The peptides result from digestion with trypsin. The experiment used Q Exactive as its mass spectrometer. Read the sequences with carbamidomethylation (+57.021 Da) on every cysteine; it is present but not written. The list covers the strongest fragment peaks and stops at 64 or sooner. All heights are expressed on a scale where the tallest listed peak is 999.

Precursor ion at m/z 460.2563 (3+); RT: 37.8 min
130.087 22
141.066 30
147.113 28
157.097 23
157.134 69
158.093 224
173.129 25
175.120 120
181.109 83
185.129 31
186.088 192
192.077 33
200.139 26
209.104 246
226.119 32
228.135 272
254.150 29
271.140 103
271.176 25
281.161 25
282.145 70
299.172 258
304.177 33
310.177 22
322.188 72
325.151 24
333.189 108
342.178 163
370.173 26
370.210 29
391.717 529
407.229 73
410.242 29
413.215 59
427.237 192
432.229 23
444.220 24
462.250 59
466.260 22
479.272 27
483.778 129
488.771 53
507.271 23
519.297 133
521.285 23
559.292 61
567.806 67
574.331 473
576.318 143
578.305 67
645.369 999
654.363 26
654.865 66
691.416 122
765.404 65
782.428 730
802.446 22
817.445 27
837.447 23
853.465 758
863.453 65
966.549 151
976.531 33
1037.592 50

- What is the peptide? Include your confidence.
  #1 AK(fo)NALAHALQSAR (confidence 90%)

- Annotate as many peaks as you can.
  175.120 y1 | 333.189 y3 | 574.331 y5 | 645.369 y6 | 782.428 y7 | 391.717 y7++ | 853.465 y8 | 427.237 y8++ | 966.549 y9 | 483.778 y9++ | 1037.592 y10 | 519.297 y10++ | 576.318 y11++ | 654.363 y12++ | 228.135 b2 | 342.178 b3 | 413.215 b4 | 299.172 b6++ | 158.093 y1-NH3 | 444.220 y4-NH3 | 765.404 y7-NH3 | 567.806 y11-NH3++ | 325.151 b3-NH3 | 200.139 a2 | 157.134 int. AL-CO | 181.109 int. AH-CO | 185.129 int. AL | 186.088 int. NA | 209.104 int. AH | 271.140 int. K(fo)N | 322.188 int. LAH | 370.210 int. NALA

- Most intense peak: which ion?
  The ion at m/z 645.369 is y6, corresponding to the last 6 residues (ALQSAR), charge 1+.

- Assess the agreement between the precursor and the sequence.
  The calculated value is m/z 460.2565, and the resulting error is -0.5 ppm.

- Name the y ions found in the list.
  y1, y3, y5, y6, y7, y8, y9, y10, y11 and y12.